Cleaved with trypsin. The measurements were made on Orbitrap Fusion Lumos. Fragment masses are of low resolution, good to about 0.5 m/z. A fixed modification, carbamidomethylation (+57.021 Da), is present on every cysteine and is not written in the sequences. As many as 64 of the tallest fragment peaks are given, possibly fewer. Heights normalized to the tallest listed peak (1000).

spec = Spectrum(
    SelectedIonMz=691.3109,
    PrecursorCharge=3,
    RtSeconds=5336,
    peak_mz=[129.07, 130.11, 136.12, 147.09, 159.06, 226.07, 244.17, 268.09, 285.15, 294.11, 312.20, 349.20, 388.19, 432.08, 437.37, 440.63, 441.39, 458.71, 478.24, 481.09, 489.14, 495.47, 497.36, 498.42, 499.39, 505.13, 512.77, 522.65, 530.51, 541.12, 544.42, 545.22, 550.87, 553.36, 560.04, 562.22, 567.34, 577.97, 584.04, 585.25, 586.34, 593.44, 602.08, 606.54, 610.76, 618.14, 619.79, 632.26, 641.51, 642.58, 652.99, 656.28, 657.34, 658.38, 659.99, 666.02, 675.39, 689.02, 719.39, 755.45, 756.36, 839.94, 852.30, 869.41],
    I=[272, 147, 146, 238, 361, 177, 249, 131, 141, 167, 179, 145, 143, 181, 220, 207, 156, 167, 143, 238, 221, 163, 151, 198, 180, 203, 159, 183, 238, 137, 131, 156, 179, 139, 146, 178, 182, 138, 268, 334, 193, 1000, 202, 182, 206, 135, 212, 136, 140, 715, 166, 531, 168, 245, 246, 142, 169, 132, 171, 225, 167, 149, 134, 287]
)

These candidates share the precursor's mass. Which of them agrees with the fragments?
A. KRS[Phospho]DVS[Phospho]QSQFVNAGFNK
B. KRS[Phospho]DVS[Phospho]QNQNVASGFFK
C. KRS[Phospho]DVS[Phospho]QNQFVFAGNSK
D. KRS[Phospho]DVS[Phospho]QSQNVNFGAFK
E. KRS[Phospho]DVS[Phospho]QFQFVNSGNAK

B
For the b and y ions, the match counts are 6 for A, 14 for B, 10 for C, 7 for D and 6 for E.

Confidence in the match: confident
Annotation: 129.07: y1-H2O, 147.09: y1, 285.15: b2, 294.11: y2, 489.14: b8-H3PO4^2, 553.36: b9-H3PO4^2, 585.25: y5, 642.58: b16^3, 656.28: y6, 657.34: y6 iso1, 659.99: b11-H3PO4^2, 755.45: y7, 869.41: y8